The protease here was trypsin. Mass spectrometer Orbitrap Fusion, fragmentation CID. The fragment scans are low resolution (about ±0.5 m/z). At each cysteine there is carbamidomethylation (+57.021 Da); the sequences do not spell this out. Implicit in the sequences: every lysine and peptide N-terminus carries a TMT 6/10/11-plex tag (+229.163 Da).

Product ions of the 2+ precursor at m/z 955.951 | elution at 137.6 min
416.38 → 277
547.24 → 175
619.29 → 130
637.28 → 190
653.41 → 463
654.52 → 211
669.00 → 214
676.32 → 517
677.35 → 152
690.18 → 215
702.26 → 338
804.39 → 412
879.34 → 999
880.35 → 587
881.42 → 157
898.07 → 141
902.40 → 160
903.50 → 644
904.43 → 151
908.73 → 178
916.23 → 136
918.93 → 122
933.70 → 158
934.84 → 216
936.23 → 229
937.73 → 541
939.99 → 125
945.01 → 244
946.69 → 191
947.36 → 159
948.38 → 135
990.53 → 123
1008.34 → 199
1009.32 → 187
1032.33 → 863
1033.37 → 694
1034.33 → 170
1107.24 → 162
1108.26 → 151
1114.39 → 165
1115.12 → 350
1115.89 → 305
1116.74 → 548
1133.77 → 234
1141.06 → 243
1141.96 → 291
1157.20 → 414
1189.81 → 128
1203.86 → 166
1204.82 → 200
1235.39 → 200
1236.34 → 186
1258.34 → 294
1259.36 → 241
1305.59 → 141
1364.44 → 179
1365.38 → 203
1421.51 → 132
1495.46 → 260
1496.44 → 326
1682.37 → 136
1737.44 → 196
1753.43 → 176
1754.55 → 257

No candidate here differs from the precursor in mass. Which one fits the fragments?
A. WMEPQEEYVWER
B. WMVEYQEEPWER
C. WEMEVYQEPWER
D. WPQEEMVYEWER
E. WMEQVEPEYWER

WMEQVEPEYWER, candidate E. Matches among the b and y ions: 8 for A, 5 for B, 6 for C, 6 for D and 15 for E.

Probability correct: 99%
Ions assigned:
879.34 y6
1032.33 b6
1033.37 b6 13C
903.50 b5
880.35 y6 13C
676.32 b3
653.41 y4
804.39 b4
416.38 b1
1495.46 y11
654.52 y4 13C
1235.39 y9
1008.34 y7
1236.34 y9 13C
1364.44 y10
547.24 b2
677.35 b3 13C
904.43 b5 13C
1421.51 b9